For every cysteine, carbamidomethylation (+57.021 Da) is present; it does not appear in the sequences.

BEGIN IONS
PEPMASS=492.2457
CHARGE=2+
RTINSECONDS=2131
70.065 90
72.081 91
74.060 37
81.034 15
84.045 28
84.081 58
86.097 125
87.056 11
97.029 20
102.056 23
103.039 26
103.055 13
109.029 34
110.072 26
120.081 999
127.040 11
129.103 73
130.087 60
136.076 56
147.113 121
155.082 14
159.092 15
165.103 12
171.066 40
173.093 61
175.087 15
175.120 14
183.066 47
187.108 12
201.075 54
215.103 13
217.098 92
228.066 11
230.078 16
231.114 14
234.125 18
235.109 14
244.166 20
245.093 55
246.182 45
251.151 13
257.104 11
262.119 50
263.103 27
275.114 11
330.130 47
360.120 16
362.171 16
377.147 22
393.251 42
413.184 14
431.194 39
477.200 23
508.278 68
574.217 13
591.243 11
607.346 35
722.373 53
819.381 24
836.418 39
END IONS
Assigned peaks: 72.081 -> immonium V; 84.081 -> immonium K-NH3; 87.056 -> immonium N; 120.081 -> immonium F; 129.103 -> y1-H2O; 130.087 -> y1-NH3; 147.113 -> y1; 187.108 -> DV-CO internal; 215.103 -> DV internal; 230.078 -> ND internal; 234.125 -> a2; 235.109 -> DF-CO internal; 245.093 -> b2-NH3; 246.182 -> y2; 262.119 -> b2; 263.103 -> DF internal; 330.130 -> DVD internal; 360.120 -> b3-NH3; 362.171 -> VDF internal; 377.147 -> b3; 393.251 -> y3; 477.200 -> DVDF internal; 508.278 -> y4; 574.217 -> b5-NH3; 591.243 -> b5; 607.346 -> y5; 722.373 -> y6; 836.418 -> y7
Best match: FNDVDFVK
Assignment confidence: 99%
Could also be: nothing close
Chemical formula: C46H66N10O14 | Calculated monoisotopic mass: 982.4760 Da | Intensity explained: 67% | Precursor neutral mass: 982.477 Da

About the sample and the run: Sample conditions: organism: Arabidopsis thaliana; strain: Columbia; material: submerged culture medium; genotype: wild type; medium: B5 liquid medium with 1% sucrose; extract: Lys-C/trypsin digest. Digestion protease: trypsin. Precursors were fragmented using HCD; instrument: Q Exactive.